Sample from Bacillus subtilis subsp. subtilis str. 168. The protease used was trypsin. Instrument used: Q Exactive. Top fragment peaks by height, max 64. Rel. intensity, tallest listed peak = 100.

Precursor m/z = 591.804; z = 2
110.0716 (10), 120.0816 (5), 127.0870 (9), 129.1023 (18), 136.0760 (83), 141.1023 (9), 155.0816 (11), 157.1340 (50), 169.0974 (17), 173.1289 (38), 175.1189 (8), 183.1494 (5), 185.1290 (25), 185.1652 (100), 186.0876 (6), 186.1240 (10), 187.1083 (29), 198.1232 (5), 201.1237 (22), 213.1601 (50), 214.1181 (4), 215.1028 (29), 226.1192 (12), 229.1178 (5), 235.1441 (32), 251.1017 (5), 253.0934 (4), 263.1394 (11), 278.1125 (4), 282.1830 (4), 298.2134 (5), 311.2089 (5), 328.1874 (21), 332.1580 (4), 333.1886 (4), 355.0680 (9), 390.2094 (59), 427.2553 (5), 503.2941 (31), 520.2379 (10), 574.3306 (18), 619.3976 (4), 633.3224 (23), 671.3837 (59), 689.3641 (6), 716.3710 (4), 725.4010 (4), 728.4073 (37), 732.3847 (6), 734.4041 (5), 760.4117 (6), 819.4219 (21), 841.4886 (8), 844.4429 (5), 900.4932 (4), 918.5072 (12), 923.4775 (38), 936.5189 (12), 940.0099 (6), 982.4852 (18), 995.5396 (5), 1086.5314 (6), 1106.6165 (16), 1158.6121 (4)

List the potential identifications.
- SLYSVLESER [99%]

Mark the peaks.
136.0760 [immonium Y]; 173.1289 [a2]; 175.1189 [y1]; 201.1237 [b2]; 520.2379 [y4]; 633.3224 [y5]; 732.3847 [y6]; 819.4219 [y7]; 982.4852 [y8]

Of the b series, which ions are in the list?
b2.

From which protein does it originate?
SPbeta prophage-derived uncharacterized protein YopQ (yopQ, O34448), residues 73 to 82.

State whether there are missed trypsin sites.
No missed cleavages.

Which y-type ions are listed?
y1, y4, y5, y6, y7 and y8.